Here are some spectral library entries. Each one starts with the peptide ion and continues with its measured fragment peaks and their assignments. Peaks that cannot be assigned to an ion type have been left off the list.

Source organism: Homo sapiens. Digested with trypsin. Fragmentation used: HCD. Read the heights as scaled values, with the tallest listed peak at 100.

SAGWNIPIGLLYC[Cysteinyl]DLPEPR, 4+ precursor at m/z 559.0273
x=211.1437 y=11 = int. IP
x=216.1152 y=9 = int. GW-CO
x=227.1777 y=8 = int. LL
x=244.1082 y=23 = int. GW
x=249.6370 y=20 = y4++
x=255.1448 y=15 = y2-NH3
x=268.1664 y=36 = int. PIG
x=272.1720 y=92 = y2
x=284.1970 y=14 = int. IGL
x=358.1526 y=19 = int. GWN
x=374.1821 y=16 = a4
x=381.2495 y=23 = int. IPIG
x=402.1804 y=10 = b4
x=494.3364 y=16 = int. PIGLL
x=498.2032 y=12 = b5-H2O
x=498.2698 y=100 = y4
x=499.1963 y=15 = b5-NH3
x=516.2223 y=39 = b5
x=611.3593 y=42 = y5
x=629.3023 y=24 = b6
x=726.3747 y=22 = y6
x=802.8972 y=11 = y13++
x=948.3918 y=55 = y7
x=1111.4546 y=68 = y8
x=1224.5239 y=31 = y9
x=1394.6456 y=41 = y11
Reliability: highly likely

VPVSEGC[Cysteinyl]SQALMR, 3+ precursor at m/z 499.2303
x=210.1243 y=5 = y3++
x=216.0991 y=10 = int. SQ
x=217.0832 y=16 = int. SE
x=256.0917 y=6 = int. SEG-H2O
x=274.1035 y=7 = int. SEG
x=284.1614 y=10 = int. PVS
x=289.1351 y=8 = y2-NH3
x=306.1610 y=41 = y2
x=344.6769 y=13 = y6-NH3++
x=413.2016 y=11 = int. PVSE
x=419.2444 y=54 = y3
x=470.2271 y=11 = int. PVSEG
x=490.2821 y=100 = y4
x=592.2416 y=7 = y10-NH3++
x=601.3173 y=31 = y5-NH3
x=618.3402 y=20 = y5
x=688.3508 y=11 = y6-NH3
x=698.8040 y=7 = y12++
x=705.3730 y=25 = y6
x=927.3837 y=8 = y7
x=967.3787 y=8 = y8-NH3
x=984.4059 y=31 = y8
x=1113.4366 y=11 = y9
x=1183.4520 y=7 = y10-NH3
x=1200.4896 y=28 = y10
Reliability: highly likely

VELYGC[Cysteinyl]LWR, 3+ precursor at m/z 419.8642
x=201.1237 y=46 = a2
x=215.1391 y=34 = int. EL-CO
x=229.1186 y=45 = b2
x=243.1342 y=11 = int. EL
x=249.1606 y=23 = int. LY-CO
x=277.1546 y=8 = int. LY
x=342.2036 y=16 = b3
x=344.1698 y=12 = y2-NH3
x=361.1991 y=51 = y2
x=474.2821 y=35 = y3
x=696.2917 y=11 = y4
x=753.3173 y=100 = y5
x=916.3807 y=65 = y6
Reliability: highly likely